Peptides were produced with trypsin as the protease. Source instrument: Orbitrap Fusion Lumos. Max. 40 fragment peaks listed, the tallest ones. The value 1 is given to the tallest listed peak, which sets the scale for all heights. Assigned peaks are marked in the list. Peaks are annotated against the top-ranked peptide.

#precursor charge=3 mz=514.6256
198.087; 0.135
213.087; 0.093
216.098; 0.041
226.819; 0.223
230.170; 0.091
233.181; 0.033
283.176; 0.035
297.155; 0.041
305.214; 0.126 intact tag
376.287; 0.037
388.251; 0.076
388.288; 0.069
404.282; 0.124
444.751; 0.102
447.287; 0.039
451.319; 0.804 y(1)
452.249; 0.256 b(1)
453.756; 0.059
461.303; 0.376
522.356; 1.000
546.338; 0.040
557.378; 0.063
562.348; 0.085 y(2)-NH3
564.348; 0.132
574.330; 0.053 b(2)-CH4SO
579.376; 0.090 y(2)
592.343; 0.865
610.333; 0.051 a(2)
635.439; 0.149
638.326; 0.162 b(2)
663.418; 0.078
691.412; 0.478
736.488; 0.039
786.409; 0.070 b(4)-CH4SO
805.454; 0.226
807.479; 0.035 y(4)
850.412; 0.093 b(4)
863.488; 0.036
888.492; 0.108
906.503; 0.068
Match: (tmtpro)-M(ox)WPDLQK(tmtpro) - 0.99
PTMs: a TMTpro tag on the N-terminus, oxidation on M1 and a TMTpro tag on K7 | Explained intensity: 27% | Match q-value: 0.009 | Measured neutral mass: 1540.855 Da | Stretches of unproven order: none
Likely interfering peptide: (tmtpro)-VGMVNTLAK(tmtpro) (3+), giving b(2) 461.303, y(2) 522.356, b(3) 592.343, y(3) 635.439, b(4) 691.412, y(4) 736.488, b(5) 805.454, b(6) 906.503